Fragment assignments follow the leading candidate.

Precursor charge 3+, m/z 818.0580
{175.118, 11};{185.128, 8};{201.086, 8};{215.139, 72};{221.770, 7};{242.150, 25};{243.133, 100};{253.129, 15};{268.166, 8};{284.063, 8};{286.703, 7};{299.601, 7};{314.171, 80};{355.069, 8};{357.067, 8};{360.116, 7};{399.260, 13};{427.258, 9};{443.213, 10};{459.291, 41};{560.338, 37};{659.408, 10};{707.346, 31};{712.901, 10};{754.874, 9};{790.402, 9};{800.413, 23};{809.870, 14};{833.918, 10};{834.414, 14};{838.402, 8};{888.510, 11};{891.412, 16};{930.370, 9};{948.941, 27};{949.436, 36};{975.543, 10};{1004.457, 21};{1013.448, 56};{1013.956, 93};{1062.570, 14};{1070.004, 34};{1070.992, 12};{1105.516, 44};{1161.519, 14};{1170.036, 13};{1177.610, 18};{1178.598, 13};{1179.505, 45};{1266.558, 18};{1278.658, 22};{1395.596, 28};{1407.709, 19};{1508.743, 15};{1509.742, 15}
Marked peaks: y4 459.291; y5 560.338; y6 659.408; y9 888.510; y10 975.543; y11 1062.570; y12 1177.610; y13 1278.658; y14 1407.709; y15 1508.743; y15²⁺ 754.874; y16²⁺ 790.402; y17²⁺ 833.918; y18²⁺ 891.412; y19²⁺ 948.941; y20²⁺ 1013.448; y21²⁺ 1070.004; y22²⁺ 1105.516; y23²⁺ 1170.036; b2 243.133; b3 314.171; b4 427.258; y20-H2O²⁺ 1004.457; y23-NH3²⁺ 1161.519; a2 215.139; a4 399.260; internal-AI 185.128; internal-EA 201.086; internal-EAIE 443.213; y17²⁺+i 834.414; y19²⁺+i 949.436; y20²⁺+i 1013.956; y15+i 1509.742
What it could be:
  LEAIEDDSATETDSSASAVTPSKK (prob. 99%)
Elemental formula: C100H166N26O45
Precursor error: +0.9 ppm
Matched intensity: 74%
Cleavages seen: 18 of 23
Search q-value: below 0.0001
Residues whose order the peaks leave open: A16-A18, P21-K24

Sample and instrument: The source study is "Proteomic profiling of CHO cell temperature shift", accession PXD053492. Sample organism: Cricetulus griseus. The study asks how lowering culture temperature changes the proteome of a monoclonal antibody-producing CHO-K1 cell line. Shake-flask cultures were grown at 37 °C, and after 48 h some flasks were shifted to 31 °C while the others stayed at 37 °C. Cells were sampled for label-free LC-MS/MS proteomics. The sample: strain: CHO-K1 (monoclonal antibody producing); material: cells; medium: SFM-II; treatment: temperature shift to 31 °C. The proteins underwent trypsin digestion. Data were collected with HCD fragmentation on Orbitrap Eclipse.